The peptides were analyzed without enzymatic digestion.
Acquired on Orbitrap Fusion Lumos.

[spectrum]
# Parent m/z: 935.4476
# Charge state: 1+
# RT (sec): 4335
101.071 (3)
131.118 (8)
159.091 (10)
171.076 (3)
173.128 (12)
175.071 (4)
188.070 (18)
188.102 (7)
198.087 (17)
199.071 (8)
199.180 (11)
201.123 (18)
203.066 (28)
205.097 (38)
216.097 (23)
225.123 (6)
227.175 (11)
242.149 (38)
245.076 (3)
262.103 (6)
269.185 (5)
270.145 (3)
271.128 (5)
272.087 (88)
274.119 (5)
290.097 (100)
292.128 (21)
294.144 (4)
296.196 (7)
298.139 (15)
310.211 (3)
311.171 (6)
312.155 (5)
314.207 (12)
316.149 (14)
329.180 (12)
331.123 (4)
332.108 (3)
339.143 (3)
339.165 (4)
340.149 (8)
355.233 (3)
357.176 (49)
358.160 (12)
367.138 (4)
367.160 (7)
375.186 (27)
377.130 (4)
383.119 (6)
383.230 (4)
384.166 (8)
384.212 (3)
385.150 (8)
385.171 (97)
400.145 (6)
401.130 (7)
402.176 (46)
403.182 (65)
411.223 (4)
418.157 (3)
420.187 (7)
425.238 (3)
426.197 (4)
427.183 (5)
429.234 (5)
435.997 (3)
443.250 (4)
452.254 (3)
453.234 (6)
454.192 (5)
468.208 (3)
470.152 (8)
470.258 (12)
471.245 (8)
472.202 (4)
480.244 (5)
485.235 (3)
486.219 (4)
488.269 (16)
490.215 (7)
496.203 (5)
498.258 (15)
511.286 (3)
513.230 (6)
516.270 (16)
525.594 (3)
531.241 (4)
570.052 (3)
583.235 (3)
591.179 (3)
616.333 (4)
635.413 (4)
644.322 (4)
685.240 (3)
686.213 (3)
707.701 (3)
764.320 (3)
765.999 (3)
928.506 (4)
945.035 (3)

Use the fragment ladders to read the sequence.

For the precursor at m/z 935.4476 in charge state 1+, the neutral mass is 934.440 Da.

The y series is read from the C-terminus and starts from water plus a proton (19.018):
y1 205.097: +186.079 = W
y2 292.128: +87.031 = S
y3 420.187: +128.059 = Q
Last y ion to whole peptide (MH+): 515.26 = an unread stretch

Series: b; read from: N-terminus; start: a proton (1.007):
b2 203.066: +202.059 = perhaps A + M, or C + V, or D + S (order unknown)
b3 290.097: +87.031 = S
b4 403.182: +113.085 = L/I
b5 516.270: +113.088 = L/I
b6 644.322: +128.052 = Q
From the last b ion to the whole peptide (MH+ - H2O): 273.12 = perhaps S + W (order unknown)

Combined: [gap 202.059]SLLQSW. These steps give only the mass of each gap. Read L as L or I.

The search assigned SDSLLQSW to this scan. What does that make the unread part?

202.059 Da is SD, whose residues add up to 202.059.
The peptide's calculated mass is 934.440 Da.

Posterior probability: 99%
Interpreted peaks: y1 (205.10), y2 (292.13), y3 (420.19), b2 (203.07), b3 (290.10), b4 (403.18), b5 (516.27), b6 (644.32), y2-18 (274.12), y3-18 (402.18), b4-18 (385.17), b5-18 (498.26), a2 (175.07), a3 (262.10), a4 (375.19), a5 (488.27), a6 (616.33), int SLL-18 (296.20), int DSL-18 (298.14), int LQS-18 (311.17), int SLL (314.21), int DSL (316.15), int LQS (329.18), int LLQ (355.23), int DSLL (429.23), Q immonium (101.07), W immonium (159.09)